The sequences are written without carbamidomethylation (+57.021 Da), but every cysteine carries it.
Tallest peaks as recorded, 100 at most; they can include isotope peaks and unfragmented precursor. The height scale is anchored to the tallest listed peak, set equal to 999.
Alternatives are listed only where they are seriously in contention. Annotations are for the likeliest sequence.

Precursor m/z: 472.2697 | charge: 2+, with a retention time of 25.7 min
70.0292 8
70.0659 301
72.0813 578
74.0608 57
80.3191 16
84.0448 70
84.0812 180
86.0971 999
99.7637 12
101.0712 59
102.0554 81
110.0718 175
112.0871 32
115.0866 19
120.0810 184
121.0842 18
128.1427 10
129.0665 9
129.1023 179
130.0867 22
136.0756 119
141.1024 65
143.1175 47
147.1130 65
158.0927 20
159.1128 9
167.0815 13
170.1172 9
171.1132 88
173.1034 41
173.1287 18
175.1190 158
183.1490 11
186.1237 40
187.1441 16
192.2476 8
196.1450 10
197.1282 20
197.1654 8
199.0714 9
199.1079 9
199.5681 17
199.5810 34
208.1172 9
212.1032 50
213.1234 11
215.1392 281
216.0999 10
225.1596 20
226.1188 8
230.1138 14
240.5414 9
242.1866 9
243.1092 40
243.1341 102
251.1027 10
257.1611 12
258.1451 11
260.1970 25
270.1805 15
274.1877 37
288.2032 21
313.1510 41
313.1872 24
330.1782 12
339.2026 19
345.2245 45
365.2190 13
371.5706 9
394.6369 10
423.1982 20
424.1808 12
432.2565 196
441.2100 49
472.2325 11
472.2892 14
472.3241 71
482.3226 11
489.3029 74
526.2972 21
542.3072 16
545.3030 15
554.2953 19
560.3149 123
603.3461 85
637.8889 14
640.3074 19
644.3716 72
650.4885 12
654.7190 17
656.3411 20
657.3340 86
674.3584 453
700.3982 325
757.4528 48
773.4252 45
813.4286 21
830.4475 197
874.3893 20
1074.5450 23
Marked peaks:
m/z 175.1190: y1
m/z 274.1877: y2
m/z 345.2245: y3
m/z 432.2565: y4
m/z 560.3149: y5
m/z 674.3584: y6
m/z 773.4252: y7
m/z 830.4475: y8
m/z 171.1132: b2
m/z 270.1805: b3
m/z 158.0927: y1-NH3
m/z 257.1611: y2-NH3
m/z 208.1172: y4-NH3++
m/z 542.3072: y5-H2O
m/z 656.3411: y6-H2O
m/z 657.3340: y6-NH3
m/z 813.4286: y8-NH3
m/z 143.1175: a2
m/z 242.1866: a3
m/z 216.0999: QS internal
m/z 243.1092: NQ internal
m/z 258.1451: SAV internal
m/z 72.0813: imm(V)
m/z 84.0448: imm(Q-NH3)
m/z 86.0971: imm(L/I)
m/z 101.0712: imm(Q)
m/z 112.0871: imm(R-NH3)
Top candidate: LGVNQSAVR [0.99]
Modified residues: none
Monoisotopic mass: 942.5247 Da
Matched intensity: 50%
Species: Schistosoma mansoni
Precursor neutral mass: 942.525 Da

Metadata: Sample: Schistosoma mansoni. The sample: material: esophageal fragment; time: adult, 45 days after mouse infection. Proteolytic enzyme: trypsin.